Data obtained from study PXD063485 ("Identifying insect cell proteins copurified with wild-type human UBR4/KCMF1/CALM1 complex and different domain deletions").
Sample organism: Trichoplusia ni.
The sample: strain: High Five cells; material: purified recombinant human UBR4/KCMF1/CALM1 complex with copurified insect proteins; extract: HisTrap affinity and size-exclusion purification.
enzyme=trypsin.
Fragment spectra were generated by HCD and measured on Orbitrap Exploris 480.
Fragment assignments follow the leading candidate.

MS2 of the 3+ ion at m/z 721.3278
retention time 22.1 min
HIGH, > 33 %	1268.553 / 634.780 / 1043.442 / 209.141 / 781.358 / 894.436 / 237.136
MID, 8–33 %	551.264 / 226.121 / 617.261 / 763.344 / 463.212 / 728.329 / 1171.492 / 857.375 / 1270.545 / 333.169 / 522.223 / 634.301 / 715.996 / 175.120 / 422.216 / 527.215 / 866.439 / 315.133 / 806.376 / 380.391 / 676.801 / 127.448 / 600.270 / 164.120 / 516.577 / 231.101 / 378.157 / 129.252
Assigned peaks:
175.12 y1 +R
463.21 y3 +C[Carbamidomethyl]Q
600.27 y4 +H
728.33 y5 +Q
857.38 y6 +E
1043.44 y8 +GE
522.22 y8(2+)
1171.49 y9 +Q
1268.55 y10 +P
634.78 y10(2+)
806.38 y13(2+) +TEL
237.14 b2 +HV
422.22 b4 +NA
551.26 b5 +E
781.36 b7 +TE
894.44 b8 +L
333.17 b3-H2O
634.30 b6-H2O
763.34 b7-H2O
209.14 a2
866.44 a8
226.12 int PQ
231.10 int ET
315.13 int NAE
Suggested sequence: HVNAETELPQGEEQHC[Carbamidomethyl]QR (99%)
Modifications: carbamidomethylation on C16 | Formula: C87H136N30O33S | Precursor mass error: +0.4 ppm | Matched intensity: 84% | Bond coverage: 12 of 17 | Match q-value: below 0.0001 | Protein match: Zinc finger protein 613-like isoform X1 (LOC113494092, A0A7E5VIF8) | Protein's organism: Trichoplusia ni | Measured neutral mass: 2160.962 Da | Order not fixed by the main ion series: H1-V2, N3-A4, T6-E7, G11-E12, C16-Q17